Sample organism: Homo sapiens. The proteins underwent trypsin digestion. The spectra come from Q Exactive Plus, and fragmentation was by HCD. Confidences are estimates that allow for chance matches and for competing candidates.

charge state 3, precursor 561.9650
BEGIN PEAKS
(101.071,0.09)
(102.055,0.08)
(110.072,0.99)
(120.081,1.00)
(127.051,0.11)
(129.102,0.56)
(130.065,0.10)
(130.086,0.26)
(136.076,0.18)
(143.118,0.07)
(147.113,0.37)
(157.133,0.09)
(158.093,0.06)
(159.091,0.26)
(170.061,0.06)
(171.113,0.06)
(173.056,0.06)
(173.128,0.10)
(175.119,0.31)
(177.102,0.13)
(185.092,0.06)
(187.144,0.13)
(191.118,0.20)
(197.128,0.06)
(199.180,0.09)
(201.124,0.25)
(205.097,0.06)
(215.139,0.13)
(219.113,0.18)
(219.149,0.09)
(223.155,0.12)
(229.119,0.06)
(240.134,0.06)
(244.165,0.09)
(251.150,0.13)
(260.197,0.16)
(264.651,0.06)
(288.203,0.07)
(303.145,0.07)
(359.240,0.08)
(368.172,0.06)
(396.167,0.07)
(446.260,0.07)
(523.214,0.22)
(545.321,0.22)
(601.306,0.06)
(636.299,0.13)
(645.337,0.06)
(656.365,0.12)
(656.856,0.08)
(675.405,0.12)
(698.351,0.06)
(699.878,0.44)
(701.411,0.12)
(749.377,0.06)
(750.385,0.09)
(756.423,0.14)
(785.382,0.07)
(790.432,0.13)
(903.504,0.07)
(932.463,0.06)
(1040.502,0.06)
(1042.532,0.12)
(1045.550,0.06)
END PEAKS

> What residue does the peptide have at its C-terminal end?
R, that is, arginine.

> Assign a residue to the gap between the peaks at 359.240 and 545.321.
The residue matching the gap of 186.081 is tryptophan (W), residue mass 186.079.

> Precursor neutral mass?
1682.873 Da = 3 × (m/z − 1.00728).

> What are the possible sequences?
GDLSLRPEDGVWALR
Probability: 99%
Other contenders: none

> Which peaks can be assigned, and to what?
m/z 175.119: y1
m/z 288.203: y2
m/z 359.240: y3
m/z 545.321: y4
m/z 701.411: y6
m/z 1042.532: y9
m/z 656.365: y11++
m/z 699.878: y12++
m/z 756.423: y13++
m/z 173.056: b2
m/z 1040.502: b10
m/z 158.093: y1-NH3
m/z 264.651: y4-NH3++
m/z 102.055: E immonium
m/z 159.091: W immonium

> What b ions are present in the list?
b2 and b10.

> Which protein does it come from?
Tripartite motif-containing protein 26 (TRIM26, Q12899), residues 450 to 464.

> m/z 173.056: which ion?
Peak m/z 173.056 -> b2: the first 2 residues (GD), charge 1+.

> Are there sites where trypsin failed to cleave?
No missed cleavages.